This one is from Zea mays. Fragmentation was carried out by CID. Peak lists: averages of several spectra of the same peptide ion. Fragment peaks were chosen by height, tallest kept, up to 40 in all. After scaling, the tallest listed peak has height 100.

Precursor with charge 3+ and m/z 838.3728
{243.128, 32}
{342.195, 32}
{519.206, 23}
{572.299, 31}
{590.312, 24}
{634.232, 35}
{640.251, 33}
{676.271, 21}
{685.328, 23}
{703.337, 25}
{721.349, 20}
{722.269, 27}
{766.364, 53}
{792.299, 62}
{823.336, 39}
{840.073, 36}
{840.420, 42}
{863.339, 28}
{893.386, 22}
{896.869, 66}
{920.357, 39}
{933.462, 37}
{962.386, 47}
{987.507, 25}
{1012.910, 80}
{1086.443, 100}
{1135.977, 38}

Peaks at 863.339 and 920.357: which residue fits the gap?
A gap of 57.018 fits glycine (G), residue mass 57.021.

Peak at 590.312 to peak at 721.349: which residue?
A residue mass of 131.040, that of methionine (M), matches the observed gap of 131.037.

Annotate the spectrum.
y5 519.206, y6 634.232, y8 792.299, y9 863.339, y10 920.357, y13 2+ 640.251, y17 2+ 823.336, y18 2+ 896.869, y19 2+ 962.386, y20 2+ 1012.910, y21 2+ 1086.443, y22 2+ 1135.977, b2 243.128, b3 342.195, b5 590.312, b6 721.349, b5-H2O 572.299, b6-H2O 703.337

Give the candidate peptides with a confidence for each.
ELVFTMFGTHAPDFGAASDGDGDR (confident)